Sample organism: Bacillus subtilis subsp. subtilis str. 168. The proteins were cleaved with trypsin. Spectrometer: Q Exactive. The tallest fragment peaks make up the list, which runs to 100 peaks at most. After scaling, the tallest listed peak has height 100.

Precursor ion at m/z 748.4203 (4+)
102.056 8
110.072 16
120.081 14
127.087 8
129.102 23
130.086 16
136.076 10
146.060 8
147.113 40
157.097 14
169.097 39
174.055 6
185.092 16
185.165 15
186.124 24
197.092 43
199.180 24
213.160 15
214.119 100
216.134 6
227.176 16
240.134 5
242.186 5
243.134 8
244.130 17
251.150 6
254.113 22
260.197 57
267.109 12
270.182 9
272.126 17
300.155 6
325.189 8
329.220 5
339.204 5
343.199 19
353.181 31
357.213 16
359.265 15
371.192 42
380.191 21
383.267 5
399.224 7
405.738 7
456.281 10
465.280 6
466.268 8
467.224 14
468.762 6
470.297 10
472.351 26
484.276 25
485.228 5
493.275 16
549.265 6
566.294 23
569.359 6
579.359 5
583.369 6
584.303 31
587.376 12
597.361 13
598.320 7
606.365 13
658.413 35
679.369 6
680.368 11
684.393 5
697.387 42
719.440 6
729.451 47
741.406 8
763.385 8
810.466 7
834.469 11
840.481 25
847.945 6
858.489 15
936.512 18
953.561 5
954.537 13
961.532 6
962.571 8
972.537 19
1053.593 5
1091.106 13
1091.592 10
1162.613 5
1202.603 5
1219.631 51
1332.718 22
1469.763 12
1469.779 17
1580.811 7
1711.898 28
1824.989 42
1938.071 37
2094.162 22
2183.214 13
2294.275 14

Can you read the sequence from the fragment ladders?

Converting the precursor at m/z 748.4203 (4+) to neutral mass gives 2989.652 Da.

For the y series, read from the C-terminus and start from water plus a proton (19.018):
y1 147.113: +128.095 = K
y2 260.197: +113.084 = L/I
y3 359.265: +99.068 = V
y4 472.351: +113.086 = L/I
y5 587.376: +115.025 = D
y6 658.413: +71.037 = A
y7 729.451: +71.038 = A
y8 858.489: +129.038 = E
y9 972.537: +114.048 = N
y10 1162.613: +190.076 = W(+3.99)
y11 1219.631: +57.018 = G
y12 1332.718: +113.087 = L/I
y13 1469.779: +137.061 = H
y15 1711.898: +242.119 = possibly E + L/I, or K + N, or N + Q
y16 1824.989: +113.091 = L/I
y17 1938.071: +113.082 = L/I
y? 2094.162: +156.091 = possibly R, or G + V
y? 2294.275: +200.113 = possibly L/I + S, or T + V
From the end of the y ladder to the whole peptide (MH+): 696.38 = an open gap

b series read N-terminus first; origin at a proton (1.007):
b2 214.119: +213.112 = possibly G + R, or N + V
b? 584.303: +370.184 = an open gap
b? 697.387: +113.084 = L/I
b? 810.466: +113.079 = L/I
b? 1053.593: +243.127 = possibly D + K, or R + S

b 810.466 plus y 2094.162 differs from the neutral mass plus two protons by 87.04 = S

From these steps alone: [213.112][370.184]LLS[156.091]LL[242.119]HLGW(kyn)NEAADLVLK. L stands for leucine or isoleucine, which have the same mass.

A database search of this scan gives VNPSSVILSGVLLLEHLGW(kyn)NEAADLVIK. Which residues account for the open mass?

VN weighs 213.111, for the gap of 213.112.
PSSV weighs 370.185, for the gap of 370.184.
GV weighs 156.090, for the gap of 156.091.
LE weighs 242.127, for the gap of 242.119.
The whole peptide comes to 2989.649 Da, against 2989.652 measured.

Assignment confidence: 0.90
Assigned peaks: 214.12 [b2], 260.20 [y2], 1219.63 [y11], 729.45 [y7], 197.09 [b2-NH3], 697.39 [b7], 371.19 [internal PSSV], 1824.99 [y16], 147.11 [y1], 1938.07 [y17], 658.41 [y6], 584.30 [b6], 1711.90 [y15], 472.35 [y4], 840.48 [y8-H2O], 484.28 [internal PSSVI], 199.18 [internal IL-CO], 186.12 [a2], 129.10 [y1-H2O], 566.29 [b6-H2O], 254.11 [internal PSS-H2O], 1332.72 [y12], 2094.16 [y19], 380.19 [b4-H2O], 972.54 [y9], 936.51 [b10-H2O], 244.13 [internal SGV], 1469.78 [y13], 272.13 [internal PSS], 185.09 [internal PS], 357.21 [internal LSGV], 227.18 [internal IL], 493.28 [internal LLEH], 110.07 [imm(H)], 130.09 [y1-NH3], 359.27 [y3], 185.17 [internal VI-CO], 858.49 [y8], 213.16 [internal VI], 157.10 [internal GV], 2294.28 [y21], 467.22 [b5-H2O], 1091.11 [y20 2+], 597.36 [internal PSSVIL], 587.38 [y5], 267.11 [internal EH], 270.18 [internal GVL], 102.06 [imm(E)], 243.13 [internal LE], 1580.81 [y14-H2O], 810.47 [b8], 399.22 [internal ADLV], 847.95 [y15-NH3 2+], 251.15 [internal HL], 300.16 [internal ADL], 383.27 [internal GVLL], 242.19 [y2-H2O], 1162.61 [y10], 1202.60 [y11-NH3], 1053.59 [b11]